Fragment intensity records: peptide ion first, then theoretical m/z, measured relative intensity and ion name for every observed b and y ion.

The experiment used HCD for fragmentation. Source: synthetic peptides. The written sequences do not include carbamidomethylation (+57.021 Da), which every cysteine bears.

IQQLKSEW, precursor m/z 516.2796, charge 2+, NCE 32
productMz=205.097, i=1000, ann=y1+
productMz=242.150, i=910, ann=b2+
productMz=334.140, i=30, ann=y2+
productMz=370.208, i=270, ann=b3+
productMz=421.172, i=70, ann=y3+
productMz=459.738, i=70, ann=y7++
productMz=549.267, i=660, ann=y4+
productMz=611.388, i=20, ann=b5+
productMz=662.351, i=430, ann=y5+
productMz=790.409, i=570, ann=y6+
productMz=918.468, i=130, ann=y7+

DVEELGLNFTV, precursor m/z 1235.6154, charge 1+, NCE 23
productMz=473.188, i=120, ann=b4+
productMz=586.272, i=130, ann=b5+
productMz=593.329, i=80, ann=y5+
productMz=643.293, i=380, ann=b6+
productMz=650.351, i=160, ann=y6+
productMz=756.377, i=600, ann=b7+
productMz=763.435, i=120, ann=y7+
productMz=870.420, i=280, ann=b8+
productMz=892.477, i=90, ann=y8+
productMz=1017.489, i=1000, ann=b9+
productMz=1021.520, i=50, ann=y9+
productMz=1118.536, i=360, ann=b10+

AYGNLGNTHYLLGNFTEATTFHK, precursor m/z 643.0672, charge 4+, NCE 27
productMz=147.113, i=150, ann=y1+
productMz=235.108, i=530, ann=b2+
productMz=284.172, i=140, ann=y2+
productMz=292.129, i=120, ann=b3+
productMz=317.171, i=50, ann=y5++
productMz=406.172, i=50, ann=b4+
productMz=417.211, i=70, ann=y7++
productMz=431.240, i=110, ann=y3+
productMz=467.735, i=190, ann=y8++
productMz=519.256, i=80, ann=b5+
productMz=532.288, i=160, ann=y4+
productMz=541.269, i=150, ann=y9++
productMz=626.801, i=160, ann=y11++
productMz=627.316, i=150, ann=y16+++
productMz=633.336, i=320, ann=y5+
productMz=659.333, i=70, ann=b12++
productMz=683.344, i=80, ann=y12++
productMz=684.338, i=500, ann=y18+++
productMz=687.844, i=60, ann=b13++
productMz=704.373, i=490, ann=y6+
productMz=722.032, i=240, ann=y19+++
productMz=744.865, i=80, ann=b14++
productMz=760.047, i=150, ann=y20+++
productMz=779.054, i=1000, ann=y21+++
productMz=821.417, i=60, ann=y14++
productMz=833.415, i=790, ann=y7+
productMz=934.463, i=620, ann=y8+
productMz=1026.003, i=230, ann=y18++
productMz=1081.531, i=110, ann=y9+
productMz=1082.545, i=160, ann=y19++
productMz=1252.596, i=120, ann=y11+

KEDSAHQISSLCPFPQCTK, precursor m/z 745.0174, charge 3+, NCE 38
productMz=147.113, i=100, ann=y1+
productMz=248.160, i=40, ann=y2+
productMz=258.145, i=50, ann=b2+
productMz=266.124, i=60, ann=b5++
productMz=317.155, i=40, ann=y5++
productMz=334.654, i=80, ann=b6++
productMz=373.172, i=30, ann=b3+
productMz=398.683, i=280, ann=b7++
productMz=408.191, i=310, ann=y3+
productMz=455.225, i=80, ann=b8++
productMz=498.741, i=40, ann=b9++
productMz=519.231, i=80, ann=y8++
productMz=531.241, i=50, ann=b5+
productMz=536.250, i=70, ann=y4+
productMz=542.257, i=50, ann=b10++
productMz=598.799, i=20, ann=b11++
productMz=633.302, i=1000, ann=y5+
productMz=668.300, i=270, ann=b6+
productMz=727.341, i=20, ann=b13++
productMz=780.371, i=120, ann=y6+
productMz=796.358, i=100, ann=b7+
productMz=877.424, i=270, ann=y7+
productMz=909.442, i=70, ann=b8+
productMz=1037.454, i=50, ann=y8+
productMz=1196.591, i=40, ann=b11+
productMz=1324.602, i=10, ann=y11+

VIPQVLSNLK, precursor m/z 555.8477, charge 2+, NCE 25
productMz=213.160, i=50, ann=b2+
productMz=449.771, i=1000, ann=y8++
productMz=574.356, i=10, ann=y5+
productMz=673.424, i=30, ann=y6+
productMz=801.483, i=10, ann=y7+
productMz=898.536, i=210, ann=y8+

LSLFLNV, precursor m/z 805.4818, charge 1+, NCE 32
productMz=201.123, i=463, ann=b2+
productMz=232.129, i=519, ann=y2+
productMz=314.207, i=796, ann=b3+
productMz=345.213, i=185, ann=y3+
productMz=461.276, i=1000, ann=b4+
productMz=492.282, i=130, ann=y4+
productMz=574.360, i=130, ann=b5+

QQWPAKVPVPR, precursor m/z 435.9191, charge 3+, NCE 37
productMz=175.119, i=110, ann=y1+
productMz=186.124, i=20, ann=y3++
productMz=234.650, i=70, ann=y4++
productMz=257.124, i=60, ann=b2+
productMz=272.172, i=340, ann=y2+
productMz=371.240, i=70, ann=y3+
productMz=432.277, i=20, ann=y8++
productMz=443.204, i=30, ann=b3+
productMz=468.293, i=1000, ann=y4+
productMz=567.361, i=140, ann=y5+
productMz=695.456, i=60, ann=y6+
productMz=766.493, i=60, ann=y7+
productMz=863.546, i=40, ann=y8+

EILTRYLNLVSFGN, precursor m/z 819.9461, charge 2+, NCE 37
productMz=133.061, i=650, ann=y1+
productMz=190.082, i=1000, ann=y2+
productMz=243.134, i=250, ann=b2+
productMz=337.151, i=380, ann=y3+
productMz=356.218, i=60, ann=b3+
productMz=424.183, i=140, ann=y4+
productMz=457.266, i=20, ann=b4+
productMz=502.282, i=80, ann=b8++
productMz=523.251, i=30, ann=y5+
productMz=558.824, i=50, ann=b9++
productMz=613.367, i=230, ann=b5+
productMz=776.430, i=120, ann=b6+
productMz=889.514, i=190, ann=b7+
productMz=1003.557, i=850, ann=b8+
productMz=1116.641, i=620, ann=b9+
productMz=1182.627, i=10, ann=y10+
productMz=1215.710, i=320, ann=b10+
productMz=1283.674, i=50, ann=y11+
productMz=1302.742, i=200, ann=b11+
productMz=1396.758, i=40, ann=y12+
productMz=1449.810, i=20, ann=b12+
productMz=1506.832, i=10, ann=b13+

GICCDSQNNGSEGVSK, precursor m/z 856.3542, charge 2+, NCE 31
productMz=147.113, i=180, ann=y1+
productMz=171.113, i=190, ann=b2+
productMz=234.145, i=1000, ann=y2+
productMz=331.143, i=400, ann=b3+
productMz=333.213, i=90, ann=y3+
productMz=390.235, i=640, ann=y4+
productMz=491.174, i=70, ann=b4+
productMz=519.277, i=210, ann=y5+
productMz=606.309, i=180, ann=y6+
productMz=663.331, i=490, ann=y7+
productMz=771.301, i=130, ann=y14++
productMz=777.374, i=330, ann=y8+
productMz=891.417, i=500, ann=y9+
productMz=1019.475, i=140, ann=y10+
productMz=1106.507, i=400, ann=y11+
productMz=1221.534, i=380, ann=y12+
productMz=1381.565, i=350, ann=y13+
productMz=1541.595, i=60, ann=y14+

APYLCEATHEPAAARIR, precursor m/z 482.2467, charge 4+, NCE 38
productMz=169.097, i=290, ann=b2+
productMz=175.119, i=260, ann=y1+
productMz=288.203, i=70, ann=y2+
productMz=293.693, i=20, ann=y5++
productMz=329.211, i=20, ann=y6++
productMz=332.160, i=50, ann=b3+
productMz=340.861, i=180, ann=y9+++
productMz=374.544, i=40, ann=y10+++
productMz=377.738, i=890, ann=y7++
productMz=398.223, i=40, ann=y11+++
productMz=442.259, i=240, ann=y8++
productMz=494.581, i=220, ann=y13+++
productMz=510.789, i=330, ann=y9++
productMz=515.341, i=50, ann=y4+
productMz=532.275, i=90, ann=y14+++
productMz=561.312, i=390, ann=y10++
productMz=586.378, i=50, ann=y5+
productMz=596.831, i=620, ann=y11++
productMz=657.415, i=50, ann=y6+
productMz=661.352, i=580, ann=y12++
productMz=734.318, i=40, ann=b6+
productMz=741.368, i=1000, ann=y13++
productMz=754.468, i=610, ann=y7+
productMz=797.910, i=220, ann=y14++
productMz=879.441, i=50, ann=y15++
productMz=883.511, i=100, ann=y8+
productMz=1020.570, i=40, ann=y9+

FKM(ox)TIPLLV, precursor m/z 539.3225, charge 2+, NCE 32
productMz=118.086, i=300, ann=y1+
productMz=231.170, i=700, ann=y2+
productMz=276.171, i=100, ann=b2+
productMz=367.699, i=170, ann=b6++
productMz=424.241, i=50, ann=b7++
productMz=441.307, i=310, ann=y4+
productMz=524.254, i=50, ann=b4+
productMz=637.338, i=470, ann=b5+
productMz=734.391, i=140, ann=b6+
productMz=847.475, i=1000, ann=b7+
productMz=960.559, i=130, ann=b8+

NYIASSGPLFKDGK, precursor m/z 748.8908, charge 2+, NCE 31
productMz=147.113, i=30, ann=y1+
productMz=204.134, i=160, ann=y2+
productMz=278.114, i=1000, ann=b2+
productMz=319.161, i=150, ann=y3+
productMz=391.198, i=740, ann=b3+
productMz=431.245, i=10, ann=y8++
productMz=447.256, i=190, ann=y4+
productMz=462.235, i=100, ann=b4+
productMz=474.761, i=20, ann=y9++
productMz=518.277, i=60, ann=y10++
productMz=549.267, i=20, ann=b5+
productMz=553.796, i=100, ann=y11++
productMz=594.325, i=160, ann=y5+
productMz=610.338, i=220, ann=y12++
productMz=691.869, i=60, ann=y13++
productMz=707.409, i=20, ann=y6+
productMz=804.461, i=150, ann=y7+
productMz=861.483, i=250, ann=y8+
productMz=903.457, i=90, ann=b9+
productMz=948.515, i=250, ann=y9+
productMz=1035.547, i=520, ann=y10+
productMz=1106.584, i=950, ann=y11+
productMz=1219.668, i=320, ann=y12+
productMz=1293.647, i=60, ann=b12+